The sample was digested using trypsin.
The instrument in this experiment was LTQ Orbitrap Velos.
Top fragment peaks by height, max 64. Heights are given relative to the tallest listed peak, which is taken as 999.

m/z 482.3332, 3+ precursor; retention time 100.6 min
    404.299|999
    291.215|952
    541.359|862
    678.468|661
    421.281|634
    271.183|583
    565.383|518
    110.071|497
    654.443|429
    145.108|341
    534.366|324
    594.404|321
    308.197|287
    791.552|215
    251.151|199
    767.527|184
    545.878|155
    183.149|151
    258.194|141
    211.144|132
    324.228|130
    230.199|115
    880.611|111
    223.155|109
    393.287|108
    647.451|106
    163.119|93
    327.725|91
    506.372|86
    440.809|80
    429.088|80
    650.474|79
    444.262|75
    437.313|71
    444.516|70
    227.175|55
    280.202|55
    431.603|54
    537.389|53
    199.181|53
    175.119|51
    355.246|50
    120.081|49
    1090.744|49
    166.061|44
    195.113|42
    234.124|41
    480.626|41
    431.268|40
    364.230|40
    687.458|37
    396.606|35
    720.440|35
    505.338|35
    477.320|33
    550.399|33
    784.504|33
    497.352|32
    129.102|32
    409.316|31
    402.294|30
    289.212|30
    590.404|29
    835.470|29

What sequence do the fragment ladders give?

The neutral mass of the precursor (m/z 482.3332, 3+) is 1443.978 Da.

Starting from water plus a proton (19.018), the y series reads from the C-terminus:
y1 291.215: +272.197 = K(+144.10)
y2 404.299: +113.084 = L/I
y3 541.359: +137.060 = H
y4 654.443: +113.084 = L/I
y5 767.527: +113.084 = L/I
y6 880.611: +113.084 = L/I
y8 1090.744: +210.133 = a gap that fits L/I + P (order open)
Between the last y ion and the whole peptide (MH+): 354.24 = a gap that fits L/I + P, after taking off the terminal +144.10 (order open)

b ladder from the N-terminus, baseline proton = 1.007:
b1 258.194: +257.187 = L/I with the terminal +144.10
b2 355.246: +97.052 = P
b4 565.383: +210.137 = a gap that fits L/I + P (order open)
b5 678.468: +113.085 = L/I
b6 791.552: +113.084 = L/I

These singly charged ions give only part of the sequence: (itraq4)-LP(210.137 Da)LLLHLK(itraq4). Leu and Ile weigh the same, so both are written L.

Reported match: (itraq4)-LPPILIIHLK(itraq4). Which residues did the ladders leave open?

PI accounts for the 210.137 gap (calc. 210.137).
Total: 1443.978 Da calculated, 1443.978 Da from the precursor.

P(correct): 99%
Fragment annotation: {"y(2)+": 404.299, "y(1)+": 291.215, "y(3)+": 541.359, "b(5)+": 678.468, "int. PPIL": 421.281, "y(3)++": 271.183, "b(4)+": 565.383, "immonium H": 110.071, "y(4)+": 654.443, "cleaved tag": 145.108, "int. PPILI": 534.366, "y(9)++": 594.404, "int. PPI": 308.197, "b(6)+": 791.552, "int. IH": 251.151, "y(5)+": 767.527, "y(8)++": 545.878, "int. PI-CO": 183.149, "b(1)+": 258.194, "int. PI": 211.144, "int. PIL": 324.228, "a(1)+": 230.199, "y(6)+": 880.611, "int. IH-CO": 223.155, "int. PPILII": 647.451, "y(4)++": 327.725, "y(6)++": 440.809, "a(5)+": 650.474, "int. PILI": 437.313, "int. IL": 227.175, "a(4)+": 537.389, "int. IL-CO": 199.181, "b(2)+": 355.246, "y(8)+": 1090.744, "int. PP": 195.113, "int. PILIIH": 687.458, "y(9)+++": 396.606, "int. LIIH": 477.320, "int. PILII": 550.399, "y(7)++": 497.352}